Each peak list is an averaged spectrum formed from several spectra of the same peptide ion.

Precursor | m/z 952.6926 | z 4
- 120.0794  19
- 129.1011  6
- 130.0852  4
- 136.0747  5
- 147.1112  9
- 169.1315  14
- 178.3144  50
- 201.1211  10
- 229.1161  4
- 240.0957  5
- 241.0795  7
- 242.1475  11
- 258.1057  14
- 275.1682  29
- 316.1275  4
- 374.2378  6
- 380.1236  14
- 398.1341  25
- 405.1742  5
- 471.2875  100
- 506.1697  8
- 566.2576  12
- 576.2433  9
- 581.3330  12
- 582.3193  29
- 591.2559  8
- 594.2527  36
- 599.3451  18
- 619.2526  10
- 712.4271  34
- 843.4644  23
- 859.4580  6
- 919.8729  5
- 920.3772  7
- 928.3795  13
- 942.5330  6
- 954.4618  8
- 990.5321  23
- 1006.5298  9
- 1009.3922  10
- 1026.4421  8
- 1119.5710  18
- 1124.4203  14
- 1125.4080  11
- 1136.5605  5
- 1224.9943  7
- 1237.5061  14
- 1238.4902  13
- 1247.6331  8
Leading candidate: YSM[+15.9949]PVPM[+15.9949]M[+15.9949]NIINGGEHADNNVDIQEFMIQPVGAK, probability 0.90
Formula: C163H255N43O54S4 | Share of listed intensity explained: 68% | Cleavages seen: 12 of 33 | Source protein: Enolase (eno, P0A6P9) | Residues: 144-177 | Taxon: Escherichia coli | Order not fixed by the main ion series: Y1-M3, P4-V5, P6-I23, G32-A33
Ion assignments: 471.2875 y5, 594.2527 b5, 712.4271 y7, 582.3193 y6-NH3, 275.1682 y3, 398.1341 b3, 990.5321 y9, 843.4644 y8, 120.0794 immonium F, 599.3451 y6, 1119.5710 y10, 380.1236 b3-H2O, 258.1057 internal QE, 566.2576 a5, 242.1475 internal IQ, 201.1211 y2-NH3, 619.2526 internal PM[+15.9949]M[+15.9949]NI, 576.2433 b5-H2O, 147.1112 y1, 506.1697 internal PM[+15.9949]M[+15.9949]N, 1247.6331 y11, 129.1011 y1-H2O, 374.2378 y4, 240.0957 internal QE-H2O, 405.1742 internal QEF, 136.0747 immonium Y, 229.1161 internal DI, 130.0852 y1-NH3

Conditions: The sample was obtained from Escherichia coli. Fragmentation mode: HCD.